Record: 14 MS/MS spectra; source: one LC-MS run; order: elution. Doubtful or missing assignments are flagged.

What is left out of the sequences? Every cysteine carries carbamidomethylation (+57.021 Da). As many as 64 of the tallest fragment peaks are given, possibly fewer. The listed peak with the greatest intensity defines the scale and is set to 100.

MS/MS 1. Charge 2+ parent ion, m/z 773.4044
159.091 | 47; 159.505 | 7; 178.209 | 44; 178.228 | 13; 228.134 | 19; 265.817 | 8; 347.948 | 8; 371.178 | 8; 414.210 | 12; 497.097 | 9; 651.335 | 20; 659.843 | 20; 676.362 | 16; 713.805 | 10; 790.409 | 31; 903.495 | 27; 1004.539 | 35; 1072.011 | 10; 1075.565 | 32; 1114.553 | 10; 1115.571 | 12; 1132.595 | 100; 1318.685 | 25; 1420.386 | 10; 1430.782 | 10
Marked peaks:
mz,ion
159.091,W immonium
228.134,b3
414.210,b4
651.335,y11-NH3 2+
659.843,y11 2+
676.362,y5
790.409,y6
903.495,y7
1004.539,y8
1075.565,y9
1115.571,y10-NH3
1132.595,y10
1318.685,y11
Peptide matches:
  GAVWGATLNK(gg)DATK - 0.85
  GAVWGATLNKDATK(gg) - 0.10
The site of the modification is ambiguous.
Elemental formula: C67H108N20O22; Precursor neutral mass: 1544.794 Da; Order not fixed by the main ion series: G1-V3, K10-K14

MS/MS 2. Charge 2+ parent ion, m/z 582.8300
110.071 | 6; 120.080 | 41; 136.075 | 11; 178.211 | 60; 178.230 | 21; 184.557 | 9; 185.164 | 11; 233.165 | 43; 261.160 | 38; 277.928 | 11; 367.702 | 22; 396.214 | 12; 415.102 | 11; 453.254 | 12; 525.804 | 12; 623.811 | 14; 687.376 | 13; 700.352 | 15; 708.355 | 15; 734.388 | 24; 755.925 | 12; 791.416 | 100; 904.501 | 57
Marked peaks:
mz,ion
120.080,F immonium
136.075,Y immonium
233.165,a2
261.160,b2
367.702,y5 2+
396.214,y6 2+
734.388,y5
791.416,y6
904.501,y7
Peptide matches:
  LFLGPYK(gg)GR - 0.90
Elemental formula: C55H85N15O13; Precursor neutral mass: 1163.645 Da; Order not fixed by the main ion series: L1-F2, P5-R9

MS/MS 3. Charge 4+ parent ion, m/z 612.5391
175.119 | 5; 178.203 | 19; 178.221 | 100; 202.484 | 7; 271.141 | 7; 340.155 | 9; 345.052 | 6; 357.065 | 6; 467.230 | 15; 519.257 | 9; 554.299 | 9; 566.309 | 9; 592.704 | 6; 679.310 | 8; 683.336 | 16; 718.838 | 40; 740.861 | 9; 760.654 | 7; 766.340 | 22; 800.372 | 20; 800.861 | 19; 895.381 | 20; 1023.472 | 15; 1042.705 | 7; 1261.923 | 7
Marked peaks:
mz,ion
175.119,y1
340.155,y5 2+
467.230,y3
519.257,K(gg)EF internal
554.299,b4-H2O
679.310,y5
683.336,b5-H2O
718.838,y12 2+
766.340,y6
800.372,y13 2+
895.381,y7
1023.472,y8
Peptide matches:
  ETVK(gg)EFYGENIKESPDYER - 0.90
Elemental formula: C107H159N27O39; Precursor neutral mass: 2446.127 Da; Order not fixed by the main ion series: E1-F6, G8-I11, P15-D16, Y17-E18

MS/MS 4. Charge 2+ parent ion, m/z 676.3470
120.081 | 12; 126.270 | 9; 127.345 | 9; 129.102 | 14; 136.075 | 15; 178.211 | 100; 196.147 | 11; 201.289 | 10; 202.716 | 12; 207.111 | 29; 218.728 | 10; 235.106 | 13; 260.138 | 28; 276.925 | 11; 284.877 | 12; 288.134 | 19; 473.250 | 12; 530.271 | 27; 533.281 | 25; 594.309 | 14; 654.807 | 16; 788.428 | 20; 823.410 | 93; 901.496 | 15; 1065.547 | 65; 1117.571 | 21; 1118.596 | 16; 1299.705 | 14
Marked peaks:
mz,ion
120.081,F immonium
207.111,a2
235.106,b2
788.428,y5
901.496,y6
1117.571,y8
Peptide matches:
  SFSELEEK(gg)IR - 0.90
Elemental formula: C58H94N16O21; Precursor neutral mass: 1350.679 Da; Order not fixed by the main ion series: S1-F2, S3-E4, E6-R10

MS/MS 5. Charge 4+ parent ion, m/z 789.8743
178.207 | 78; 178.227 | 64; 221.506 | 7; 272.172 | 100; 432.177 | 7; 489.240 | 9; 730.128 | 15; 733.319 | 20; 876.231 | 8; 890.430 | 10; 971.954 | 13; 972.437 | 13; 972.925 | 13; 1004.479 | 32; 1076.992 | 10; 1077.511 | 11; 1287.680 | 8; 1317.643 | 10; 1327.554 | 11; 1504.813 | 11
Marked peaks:
mz,ion
272.172,y2
432.177,b3
733.319,PDYK(gg)D internal
971.954,b16 2+
1004.479,y7
1076.992,b18 2+
Peptide matches:
  WMNVGHEDDELKPYVEPLPDYK(gg)DPR - 0.60
Precursor neutral mass: 3155.468 Da

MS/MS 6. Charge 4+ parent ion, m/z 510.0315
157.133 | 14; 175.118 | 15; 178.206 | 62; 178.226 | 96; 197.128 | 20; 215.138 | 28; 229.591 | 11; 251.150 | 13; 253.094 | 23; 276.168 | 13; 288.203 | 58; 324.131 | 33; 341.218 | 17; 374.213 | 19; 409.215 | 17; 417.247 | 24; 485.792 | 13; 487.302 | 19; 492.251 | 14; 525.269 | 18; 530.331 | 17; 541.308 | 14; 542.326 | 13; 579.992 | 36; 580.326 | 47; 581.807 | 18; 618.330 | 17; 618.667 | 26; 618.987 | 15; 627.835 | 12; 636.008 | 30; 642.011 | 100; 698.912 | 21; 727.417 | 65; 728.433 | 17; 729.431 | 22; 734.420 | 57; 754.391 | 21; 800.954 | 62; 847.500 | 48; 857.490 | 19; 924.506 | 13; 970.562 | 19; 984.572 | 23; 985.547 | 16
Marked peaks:
mz,ion
157.133,a2
175.118,y1
251.150,LH internal
253.094,DH internal
288.203,y2
324.131,ADH internal
417.247,y3
530.331,y4
579.992,y14 3+
580.326,y14 3+ isotope
618.330,y15 3+
618.667,y15 3+ isotope
642.011,y16 3+
698.912,y11 2+
727.417,y12 2+
734.420,y6
754.391,b13 2+
800.954,y13 2+
847.500,y7
984.572,y8
Peptide matches:
  LADHFGGK(gg)LHLGFIEIR - 0.99
Elemental formula: C94H145N27O24; Precursor neutral mass: 2036.097 Da; Order not fixed by the main ion series: G7-L9, G12-F13

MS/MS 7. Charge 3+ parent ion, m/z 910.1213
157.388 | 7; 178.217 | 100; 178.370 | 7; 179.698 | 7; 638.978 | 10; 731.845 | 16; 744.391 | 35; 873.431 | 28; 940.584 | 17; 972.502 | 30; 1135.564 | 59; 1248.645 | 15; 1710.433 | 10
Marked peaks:
mz,ion
731.845,b13-H2O 2+
744.391,y6
873.431,y7
972.502,y8
1135.564,y9
1248.645,y10
Peptide matches:
  LPTWK(gg)DGGPPDTTIYVEPITEER - 0.60
Precursor neutral mass: 2727.342 Da

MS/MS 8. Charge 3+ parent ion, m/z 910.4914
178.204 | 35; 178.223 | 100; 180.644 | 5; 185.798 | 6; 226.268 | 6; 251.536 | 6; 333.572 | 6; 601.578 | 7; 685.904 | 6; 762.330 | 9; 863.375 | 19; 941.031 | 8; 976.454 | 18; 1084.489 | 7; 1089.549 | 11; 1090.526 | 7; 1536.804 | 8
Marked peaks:
mz,ion
762.330,y6
863.375,y7
976.454,y8
1089.549,y9
Peptide matches:
  VTASLLGAPSK(gg)TSSLLILTENENEK - 0.60
Precursor neutral mass: 2728.452 Da

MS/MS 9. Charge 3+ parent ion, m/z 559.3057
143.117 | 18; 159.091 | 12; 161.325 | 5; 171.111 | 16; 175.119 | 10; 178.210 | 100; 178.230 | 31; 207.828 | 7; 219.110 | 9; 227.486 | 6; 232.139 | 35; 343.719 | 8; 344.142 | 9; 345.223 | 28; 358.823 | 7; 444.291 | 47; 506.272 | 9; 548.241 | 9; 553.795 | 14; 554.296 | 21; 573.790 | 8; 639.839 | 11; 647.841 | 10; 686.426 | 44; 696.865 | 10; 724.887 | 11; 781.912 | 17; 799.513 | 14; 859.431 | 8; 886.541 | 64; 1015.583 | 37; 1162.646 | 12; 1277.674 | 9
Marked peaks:
mz,ion
143.117,a2
171.111,b2
175.119,y1
232.139,y2
343.719,y5 2+
344.142,LDD internal
345.223,y3
444.291,y4
686.426,y5
696.865,y11 2+
781.912,y13 2+
799.513,y6
886.541,y7
1015.583,y8
1162.646,y9
1277.674,y10
Peptide matches:
  LGLDDFESLK(gg)VIGR - 0.99
Elemental formula: C74H122N20O24; Precursor neutral mass: 1674.895 Da; Order not fixed by the main ion series: none

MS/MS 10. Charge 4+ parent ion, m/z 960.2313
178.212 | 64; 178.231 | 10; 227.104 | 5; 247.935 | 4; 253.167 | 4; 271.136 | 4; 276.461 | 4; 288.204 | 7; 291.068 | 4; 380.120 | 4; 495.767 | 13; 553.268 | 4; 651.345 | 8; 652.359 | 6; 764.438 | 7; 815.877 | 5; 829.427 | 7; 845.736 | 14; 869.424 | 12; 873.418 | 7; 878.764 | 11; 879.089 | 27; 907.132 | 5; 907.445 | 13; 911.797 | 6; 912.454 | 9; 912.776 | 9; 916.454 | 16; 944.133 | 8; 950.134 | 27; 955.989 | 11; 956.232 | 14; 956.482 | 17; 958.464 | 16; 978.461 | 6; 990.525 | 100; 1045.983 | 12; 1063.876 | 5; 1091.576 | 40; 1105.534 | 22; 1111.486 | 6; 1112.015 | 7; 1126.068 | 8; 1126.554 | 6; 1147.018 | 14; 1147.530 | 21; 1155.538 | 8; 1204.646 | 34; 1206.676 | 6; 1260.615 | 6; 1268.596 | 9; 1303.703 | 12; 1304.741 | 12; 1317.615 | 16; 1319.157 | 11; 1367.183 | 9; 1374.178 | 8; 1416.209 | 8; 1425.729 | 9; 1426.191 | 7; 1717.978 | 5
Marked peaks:
mz,ion
227.104,PE internal
253.167,b2-NH3
288.204,y2
495.767,y8 2+
553.268,b9 2+
651.345,y5
652.359,y11 2+
764.438,y6
829.427,b7
845.736,b21 3+
878.764,b22 3+
911.797,y23 3+
916.454,b23 3+
950.134,b24 3+
955.989,parent-NH3 4+
956.232,parent-NH3 4+ isotope
956.482,parent-NH3 4+ 2nd isotope
958.464,b8
990.525,y8
1045.983,b18 2+
1091.576,y9
1105.534,b9
1147.018,b20 2+
1204.646,y10
1303.703,y11
1317.615,b11
1367.183,y23 2+
1374.178,b23 2+
1416.209,b24-NH3 2+
Peptide matches:
  LRFPAEDEFPDLSAHNNHMAK(gg)VLTPELYAELR - 0.90
Elemental formula: C171H261N47O52S; Precursor neutral mass: 3836.896 Da; Order not fixed by the main ion series: L1-D7, P10-D11, L12-H18, M19-A20, P25-E26, Y28-E30, L31-R32

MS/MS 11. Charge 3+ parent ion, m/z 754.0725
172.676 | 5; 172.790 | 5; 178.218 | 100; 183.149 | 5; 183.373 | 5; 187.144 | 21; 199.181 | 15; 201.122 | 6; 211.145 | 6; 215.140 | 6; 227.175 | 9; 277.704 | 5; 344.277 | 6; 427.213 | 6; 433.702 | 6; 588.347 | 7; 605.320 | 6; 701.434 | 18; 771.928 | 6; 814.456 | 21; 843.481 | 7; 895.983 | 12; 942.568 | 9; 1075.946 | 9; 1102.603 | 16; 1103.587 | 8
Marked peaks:
mz,ion
199.181,a2
201.122,y2-NH3
227.175,b2
588.347,y4
701.434,y5
814.456,y13 2+
895.983,y14 2+
942.568,y7
1102.603,y8
Peptide matches:
  LLQDYPITDVCQILQK(gg)AK - 0.85
Elemental formula: C100H166N26O31S; Precursor neutral mass: 2259.196 Da; Order not fixed by the main ion series: Q3-D4, P6-V10, Q12-I13, Q15-K18

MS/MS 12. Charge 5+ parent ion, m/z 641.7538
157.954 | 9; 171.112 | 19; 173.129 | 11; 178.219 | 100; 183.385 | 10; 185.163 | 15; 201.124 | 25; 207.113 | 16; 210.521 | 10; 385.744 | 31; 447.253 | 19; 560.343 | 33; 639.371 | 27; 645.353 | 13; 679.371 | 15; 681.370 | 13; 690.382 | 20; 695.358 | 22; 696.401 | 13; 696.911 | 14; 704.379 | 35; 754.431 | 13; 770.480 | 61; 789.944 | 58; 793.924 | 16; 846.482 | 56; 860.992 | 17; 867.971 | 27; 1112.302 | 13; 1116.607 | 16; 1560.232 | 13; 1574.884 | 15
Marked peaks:
mz,ion
171.112,b2
201.124,y2-NH3
385.744,y7 2+
447.253,y4
560.343,y5
679.371,y11 2+
704.379,b13 2+
770.480,y7
867.971,b16 2+
Peptide matches:
  VAIEHLDKISDSVLVDIK(gg)DTEPLIQTAK - 0.90
Elemental formula: C141H238N36O48; Precursor neutral mass: 3203.733 Da; Order not fixed by the main ion series: V1-A2, I3-V13, L14-D16, K18-E21, P22-L23, Q25-K28

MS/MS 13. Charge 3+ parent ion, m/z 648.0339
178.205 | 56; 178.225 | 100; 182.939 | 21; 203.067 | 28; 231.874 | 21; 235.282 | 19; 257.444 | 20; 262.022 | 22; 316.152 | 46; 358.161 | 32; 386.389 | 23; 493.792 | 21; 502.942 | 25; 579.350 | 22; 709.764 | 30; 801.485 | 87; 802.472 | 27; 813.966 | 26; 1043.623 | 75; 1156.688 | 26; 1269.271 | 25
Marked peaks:
mz,ion
203.067,b2
316.152,b3
358.161,LDE internal
801.485,y8
813.966,y14 2+
1043.623,y9
Peptide matches:
  SDLLDELIK(gg)SGQLLGVK - 0.90
Elemental formula: C85H148N22O29; Precursor neutral mass: 1941.080 Da; Order not fixed by the main ion series: S1-D2, L4-I8, S10-K17

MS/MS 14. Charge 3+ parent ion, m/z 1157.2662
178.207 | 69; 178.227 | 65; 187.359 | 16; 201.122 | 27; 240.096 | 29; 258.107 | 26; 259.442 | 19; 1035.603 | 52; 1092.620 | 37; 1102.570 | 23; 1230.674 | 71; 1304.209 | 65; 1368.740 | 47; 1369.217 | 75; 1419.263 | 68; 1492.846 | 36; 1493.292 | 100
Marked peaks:
mz,ion
201.122,a2
240.096,EQ-H2O internal
258.107,EQ internal
1035.603,y17 2+
1092.620,y18 2+
1230.674,y20 2+
1304.209,y21 2+
1368.740,y22 2+
1419.263,y23 2+
Peptide matches:
  DIEQFTEFFENPAFRPDGLK(gg)LYPTLVIR - 0.60
Precursor neutral mass: 3468.777 Da

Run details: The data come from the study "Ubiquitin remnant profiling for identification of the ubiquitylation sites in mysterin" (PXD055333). The sample material stems from Homo sapiens. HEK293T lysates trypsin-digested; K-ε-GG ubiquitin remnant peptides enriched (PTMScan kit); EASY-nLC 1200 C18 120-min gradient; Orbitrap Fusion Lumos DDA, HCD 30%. Recorded for this sample: strain: HEK293T; material: cells; genotype: mysterin RING finger mutant (H4014N) overexpression; extract: K-ε-GG ubiquitin remnant peptide enrichment. The protein sample was treated with trypsin for digestion. Fragment spectra were generated by HCD and measured on Orbitrap Fusion Lumos.